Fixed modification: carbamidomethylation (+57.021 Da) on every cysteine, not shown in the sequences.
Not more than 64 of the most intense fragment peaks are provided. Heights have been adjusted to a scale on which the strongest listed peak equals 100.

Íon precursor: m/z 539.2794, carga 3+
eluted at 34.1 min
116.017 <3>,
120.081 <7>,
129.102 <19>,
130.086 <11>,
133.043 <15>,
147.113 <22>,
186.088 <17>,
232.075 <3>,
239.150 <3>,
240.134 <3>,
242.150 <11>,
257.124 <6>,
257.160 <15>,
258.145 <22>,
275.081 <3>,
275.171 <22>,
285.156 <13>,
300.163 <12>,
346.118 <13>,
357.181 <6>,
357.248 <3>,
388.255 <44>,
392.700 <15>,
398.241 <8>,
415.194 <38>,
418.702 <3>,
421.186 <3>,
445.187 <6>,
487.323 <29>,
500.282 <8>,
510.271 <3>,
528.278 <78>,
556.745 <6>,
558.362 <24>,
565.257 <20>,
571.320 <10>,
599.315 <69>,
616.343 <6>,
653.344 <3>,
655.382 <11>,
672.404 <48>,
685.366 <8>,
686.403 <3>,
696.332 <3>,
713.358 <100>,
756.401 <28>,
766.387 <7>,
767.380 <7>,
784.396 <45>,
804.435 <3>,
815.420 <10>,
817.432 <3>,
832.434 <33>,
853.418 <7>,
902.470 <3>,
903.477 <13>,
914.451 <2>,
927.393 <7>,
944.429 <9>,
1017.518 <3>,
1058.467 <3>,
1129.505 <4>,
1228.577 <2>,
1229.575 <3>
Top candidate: REEIANACNAVIQK (prob. 0.99)
Modified residues: only the fixed ones
Chemical formula: C66H114N22O23S
Precursor mass error: +1.0 ppm
Bond coverage: 11 of 13
Source protein: Homeobox-containing protein 1 (HMBOX1, Q6NT76)
Species: Homo sapiens
Observed mass: 1614.816 Da
Order not fixed by the main ion series: R1-E3
Peaks accounted for:
147.113 → y1
275.171 → y2
388.255 → y3
487.323 → y4
558.362 → y5
672.404 → y6
832.434 → y7
903.477 → y8
1017.518 → y9
415.194 → b3
528.278 → b4
599.315 → b5
300.163 → b5^2
713.358 → b6
357.181 → b6^2
784.396 → b7
392.700 → b7^2
944.429 → b8
1058.467 → b9
1129.505 → b10
565.257 → b10^2
1228.577 → b11
129.102 → y1-H2O
130.086 → y1-NH3
257.160 → y2-H2O
258.145 → y2-NH3
655.382 → y6-NH3
510.271 → b4-H2O
696.332 → b6-NH3
766.387 → b7-H2O
927.393 → b8-NH3
556.745 → b10-NH3^2
500.282 → a4
571.320 → a5
685.366 → a6
756.401 → a7
186.088 → internal AN
232.075 → internal AC
242.150 → internal IQ
257.124 → internal ANA
275.081 → internal CN
285.156 → internal NAV
346.118 → internal NAC
398.241 → internal NAVI
445.187 → internal CNAV
133.043 → imm C(cam)
1229.575 → b11 M+1

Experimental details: Derived from Homo sapiens. The sample: strain: U2OS; treatment: hydroxyurea; time: 2 h; extract: His10-SUMO-2 conjugate purification (denaturing). Proteolysis was carried out with trypsin. Fragmented using HCD.